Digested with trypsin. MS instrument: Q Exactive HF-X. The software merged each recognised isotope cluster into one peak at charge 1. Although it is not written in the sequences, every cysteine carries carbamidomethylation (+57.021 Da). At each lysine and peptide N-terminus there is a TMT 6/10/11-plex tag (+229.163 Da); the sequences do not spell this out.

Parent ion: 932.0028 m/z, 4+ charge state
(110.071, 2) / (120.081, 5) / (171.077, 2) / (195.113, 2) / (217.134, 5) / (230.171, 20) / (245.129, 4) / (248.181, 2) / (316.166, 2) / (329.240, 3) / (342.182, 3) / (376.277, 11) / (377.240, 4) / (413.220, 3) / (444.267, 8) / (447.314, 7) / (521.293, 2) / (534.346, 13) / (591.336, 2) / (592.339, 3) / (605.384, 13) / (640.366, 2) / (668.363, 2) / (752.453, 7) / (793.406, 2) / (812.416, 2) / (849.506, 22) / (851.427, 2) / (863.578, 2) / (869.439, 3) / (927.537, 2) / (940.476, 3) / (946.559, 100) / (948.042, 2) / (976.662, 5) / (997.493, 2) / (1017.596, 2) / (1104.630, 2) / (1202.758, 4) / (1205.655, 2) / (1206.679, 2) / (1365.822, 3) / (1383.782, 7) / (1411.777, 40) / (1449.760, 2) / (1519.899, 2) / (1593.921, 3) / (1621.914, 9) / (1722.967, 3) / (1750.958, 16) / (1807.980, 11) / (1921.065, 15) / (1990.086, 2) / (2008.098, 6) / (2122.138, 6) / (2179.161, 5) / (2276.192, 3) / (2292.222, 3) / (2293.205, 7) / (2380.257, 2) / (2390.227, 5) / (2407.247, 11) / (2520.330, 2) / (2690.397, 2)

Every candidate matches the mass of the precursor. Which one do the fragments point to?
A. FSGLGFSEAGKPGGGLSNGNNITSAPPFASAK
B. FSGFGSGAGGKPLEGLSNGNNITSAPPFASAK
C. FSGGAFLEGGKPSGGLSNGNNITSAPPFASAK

B fits best.

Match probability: 99%
Fragment ions: y1 376.277 | y2 447.314 | y3 534.346 | y4 605.384 | y5 752.453 | y6 849.506 | y7 946.559 | y8 1017.596 | y9 1104.630 | b1 377.240 | b3 521.293 | b4 668.363 | b6 812.416 | b7 869.439 | b8 940.476 | b9 997.493 | b11 1411.777 | b13 1621.914 | b14 1750.958 | b15 1807.980 | b16 1921.065 | b17 2008.098 | b18 2122.138 | b19 2179.161 | b20 2293.205 | b21 2407.247 | b22 2520.330 | b7-H2O 851.427 | b17-H2O 1990.086 | b20-NH3 2276.192 | b21-NH3 2390.227 | b24-H2O 2690.397 | a4 640.366 | a11 1383.782 | a13 1593.921 | a14 1722.967 | int(PP) 195.113 | int(PF-CO) 217.134 | int(PF) 245.129 | int(PFA) 316.166 | int(PPF) 342.182 | int(APPF) 413.220 | immonium F 120.081 | cleaved tag 230.171